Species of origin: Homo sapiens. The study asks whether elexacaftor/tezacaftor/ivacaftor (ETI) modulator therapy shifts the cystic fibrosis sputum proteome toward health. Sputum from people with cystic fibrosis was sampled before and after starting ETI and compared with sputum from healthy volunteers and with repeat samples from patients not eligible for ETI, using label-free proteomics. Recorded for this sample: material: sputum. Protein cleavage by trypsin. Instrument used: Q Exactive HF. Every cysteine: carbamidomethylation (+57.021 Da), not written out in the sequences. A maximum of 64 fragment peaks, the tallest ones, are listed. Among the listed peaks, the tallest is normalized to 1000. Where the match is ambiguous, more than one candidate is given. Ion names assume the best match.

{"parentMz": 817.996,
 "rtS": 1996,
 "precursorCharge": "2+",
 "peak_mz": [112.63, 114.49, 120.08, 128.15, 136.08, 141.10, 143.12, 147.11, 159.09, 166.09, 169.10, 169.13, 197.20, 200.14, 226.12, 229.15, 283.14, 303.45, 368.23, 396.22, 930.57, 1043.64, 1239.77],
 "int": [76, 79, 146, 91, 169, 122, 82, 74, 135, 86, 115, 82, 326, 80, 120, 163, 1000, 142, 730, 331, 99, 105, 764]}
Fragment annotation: 141.10 -> a2, 147.11 -> y1, 169.10 -> b2, 226.12 -> b3, 283.14 -> b4, 368.23 -> a5, 396.22 -> b5, 930.57 -> y9, 1043.64 -> y10, 1239.77 -> y12
Top candidate: PAGGIPVLGSLVNTVLK (confidence 90%)
Theoretical neutral mass: 1633.9767 Da
Matched intensity: 68%
Protein's organism: Homo sapiens
Neutral mass: 1633.977 Da
Residues the ladder does not order: P1-A2, P6-V7, G9-L16